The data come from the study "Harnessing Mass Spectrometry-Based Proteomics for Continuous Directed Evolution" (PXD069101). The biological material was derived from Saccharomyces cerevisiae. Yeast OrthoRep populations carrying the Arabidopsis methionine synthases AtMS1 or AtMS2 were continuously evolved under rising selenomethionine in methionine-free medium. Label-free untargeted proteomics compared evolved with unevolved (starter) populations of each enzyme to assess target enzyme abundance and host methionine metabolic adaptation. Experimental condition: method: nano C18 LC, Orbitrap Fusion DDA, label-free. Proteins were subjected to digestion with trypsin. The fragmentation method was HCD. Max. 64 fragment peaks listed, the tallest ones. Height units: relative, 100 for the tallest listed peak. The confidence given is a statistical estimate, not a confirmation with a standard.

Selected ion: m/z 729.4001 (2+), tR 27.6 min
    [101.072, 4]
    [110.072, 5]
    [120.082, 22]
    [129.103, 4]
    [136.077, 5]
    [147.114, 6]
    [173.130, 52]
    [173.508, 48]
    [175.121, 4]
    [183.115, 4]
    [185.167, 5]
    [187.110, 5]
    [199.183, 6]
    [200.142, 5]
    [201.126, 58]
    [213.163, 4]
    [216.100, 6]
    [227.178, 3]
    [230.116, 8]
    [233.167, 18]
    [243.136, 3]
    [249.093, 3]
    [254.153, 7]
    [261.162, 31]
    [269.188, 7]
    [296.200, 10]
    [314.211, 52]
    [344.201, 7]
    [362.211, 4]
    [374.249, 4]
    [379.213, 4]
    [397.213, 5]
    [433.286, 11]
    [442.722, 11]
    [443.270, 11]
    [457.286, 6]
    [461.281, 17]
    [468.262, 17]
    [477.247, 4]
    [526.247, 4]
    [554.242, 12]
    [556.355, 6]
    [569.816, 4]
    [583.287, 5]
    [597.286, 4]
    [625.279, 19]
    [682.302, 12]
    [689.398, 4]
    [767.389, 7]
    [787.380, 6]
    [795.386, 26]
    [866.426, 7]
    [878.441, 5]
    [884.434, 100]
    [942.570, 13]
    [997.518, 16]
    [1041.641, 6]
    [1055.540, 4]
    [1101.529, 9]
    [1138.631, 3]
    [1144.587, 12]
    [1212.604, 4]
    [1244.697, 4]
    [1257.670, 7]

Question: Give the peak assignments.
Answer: H immonium at 110.072; F immonium at 120.082; a2 at 173.130; b2-H2O at 183.115; int VL-CO at 185.167; b2 at 201.126; int VL at 213.163; int LF-CO at 233.167; int LF at 261.162; b3-H2O at 296.200; b3 at 314.211; int LFL at 374.249; int HAGI at 379.213; a4 at 433.286; y9^2+ at 442.722; b4-H2O at 443.270; b4 at 461.281; y5 at 468.262; int PGFDH at 554.242; b5-H2O at 556.355; y6 at 583.287; int PGFDHA at 625.279; y8 at 787.380; y9-H2O at 866.426; y9 at 884.434; y10 at 997.518; y11 at 1144.587; y12 at 1257.670

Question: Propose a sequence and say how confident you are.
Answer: TVLFLPGFDHAGIA
Reliability: very high

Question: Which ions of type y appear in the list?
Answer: y5, y6, y8, y9, y10, y11 and y12.

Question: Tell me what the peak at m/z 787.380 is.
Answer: The peak at m/z 787.380 is assigned to y8, which represents the last 8 residues (GFDHAGIA), charge 1+.

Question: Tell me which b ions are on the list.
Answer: b2, b3 and b4.

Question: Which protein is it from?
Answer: Valine--tRNA ligase, mitochondrial (VAS1, P07806), residues 220 to 233.